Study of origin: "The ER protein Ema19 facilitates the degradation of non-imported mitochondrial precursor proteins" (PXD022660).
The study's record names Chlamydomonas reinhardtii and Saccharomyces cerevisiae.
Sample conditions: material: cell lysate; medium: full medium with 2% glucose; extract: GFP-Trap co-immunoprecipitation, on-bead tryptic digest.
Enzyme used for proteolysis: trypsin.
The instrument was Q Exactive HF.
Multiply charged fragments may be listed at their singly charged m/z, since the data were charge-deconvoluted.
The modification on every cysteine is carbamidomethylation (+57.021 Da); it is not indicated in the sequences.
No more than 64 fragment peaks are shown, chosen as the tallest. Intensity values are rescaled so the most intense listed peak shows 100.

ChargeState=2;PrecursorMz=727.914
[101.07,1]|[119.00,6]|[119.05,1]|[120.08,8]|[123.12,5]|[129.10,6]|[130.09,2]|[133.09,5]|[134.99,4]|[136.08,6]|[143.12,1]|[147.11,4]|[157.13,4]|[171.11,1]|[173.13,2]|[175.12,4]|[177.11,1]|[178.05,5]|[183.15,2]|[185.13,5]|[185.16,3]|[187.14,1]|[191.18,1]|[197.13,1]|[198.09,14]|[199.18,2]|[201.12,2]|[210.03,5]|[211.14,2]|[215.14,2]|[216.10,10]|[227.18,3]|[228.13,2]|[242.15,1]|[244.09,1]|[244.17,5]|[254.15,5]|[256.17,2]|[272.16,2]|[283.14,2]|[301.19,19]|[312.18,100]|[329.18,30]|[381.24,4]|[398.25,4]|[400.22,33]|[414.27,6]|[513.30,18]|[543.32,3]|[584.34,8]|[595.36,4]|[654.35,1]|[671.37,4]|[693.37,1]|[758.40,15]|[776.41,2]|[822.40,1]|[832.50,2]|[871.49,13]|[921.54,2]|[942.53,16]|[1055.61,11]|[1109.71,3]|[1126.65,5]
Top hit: [Carbamyl]-TALALAISQELGPK (confidence 90%)
Modified residues: carbamylation on the N-terminus
Molecular formula: C64H111N17O21
Intensity explained: 52%
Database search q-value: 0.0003
Taxon: Saccharomyces cerevisiae
Precursor neutral mass: 1453.813 Da
Fragment assignments:
mz,ion
400.22,b4
329.18,b3
301.19,y3
942.53,y9
758.40,y7
198.09,b2-H2O
871.49,y8
1055.61,y10
216.10,b2
584.34,b6
129.10,y1-H2O
414.27,y4
254.15,int AIS-H2O
1126.65,y11
244.17,y2
185.13,int AL
671.37,y6
147.11,y1
157.13,int AL-CO
543.32,y5
201.12,int IS
272.16,int AIS
256.17,int ALA
173.13,int IS-CO
130.09,y1-NH3
654.35,y6-NH3
101.07,imm(Q)
143.12,int LG-CO
171.11,int LG